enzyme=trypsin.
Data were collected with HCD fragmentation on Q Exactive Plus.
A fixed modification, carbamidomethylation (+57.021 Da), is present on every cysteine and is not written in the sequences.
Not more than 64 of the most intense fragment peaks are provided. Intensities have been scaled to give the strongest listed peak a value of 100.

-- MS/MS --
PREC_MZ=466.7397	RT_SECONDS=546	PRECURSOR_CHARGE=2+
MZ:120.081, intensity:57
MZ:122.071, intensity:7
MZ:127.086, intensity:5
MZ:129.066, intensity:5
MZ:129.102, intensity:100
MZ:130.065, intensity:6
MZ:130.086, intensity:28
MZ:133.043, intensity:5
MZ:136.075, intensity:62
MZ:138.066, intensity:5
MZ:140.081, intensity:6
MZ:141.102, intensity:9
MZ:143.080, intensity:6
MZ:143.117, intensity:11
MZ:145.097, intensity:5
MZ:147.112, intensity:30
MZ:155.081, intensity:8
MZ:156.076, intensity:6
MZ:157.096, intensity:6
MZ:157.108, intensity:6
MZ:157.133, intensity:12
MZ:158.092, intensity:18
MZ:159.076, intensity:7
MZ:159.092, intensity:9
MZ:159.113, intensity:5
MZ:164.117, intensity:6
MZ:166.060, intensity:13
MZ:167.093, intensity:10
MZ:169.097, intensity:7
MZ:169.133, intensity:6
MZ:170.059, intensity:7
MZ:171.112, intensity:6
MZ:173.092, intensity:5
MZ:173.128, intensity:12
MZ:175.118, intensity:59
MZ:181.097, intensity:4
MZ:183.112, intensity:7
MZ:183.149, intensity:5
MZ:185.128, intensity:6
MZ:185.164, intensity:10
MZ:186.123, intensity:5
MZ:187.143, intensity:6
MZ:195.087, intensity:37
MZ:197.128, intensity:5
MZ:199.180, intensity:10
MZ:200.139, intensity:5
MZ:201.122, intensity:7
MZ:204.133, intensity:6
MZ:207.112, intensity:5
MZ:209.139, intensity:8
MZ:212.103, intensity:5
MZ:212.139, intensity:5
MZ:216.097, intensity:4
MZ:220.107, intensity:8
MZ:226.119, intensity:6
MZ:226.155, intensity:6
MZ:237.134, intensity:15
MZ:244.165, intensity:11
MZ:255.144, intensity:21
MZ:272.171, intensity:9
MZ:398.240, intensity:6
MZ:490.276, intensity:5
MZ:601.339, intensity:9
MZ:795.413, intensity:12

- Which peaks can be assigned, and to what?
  {"y1 +R": 175.118, "y2 +P": 272.171, "y4 +FA": 490.276, "y7 +GTF": 795.413, "b2 +HG": 195.087, "y1-H2O": 157.108, "y1-NH3": 158.092, "y2-NH3": 255.144, "a2": 167.093, "Imm-F": 120.081}

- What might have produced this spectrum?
  HGTFFAPR
How sure: 95%

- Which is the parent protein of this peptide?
  L-glutamate gamma-semialdehyde dehydrogenase (ACCUM_2198, A0A5S4EIF2, Candidatus Accumulibacter), residues 380 to 387.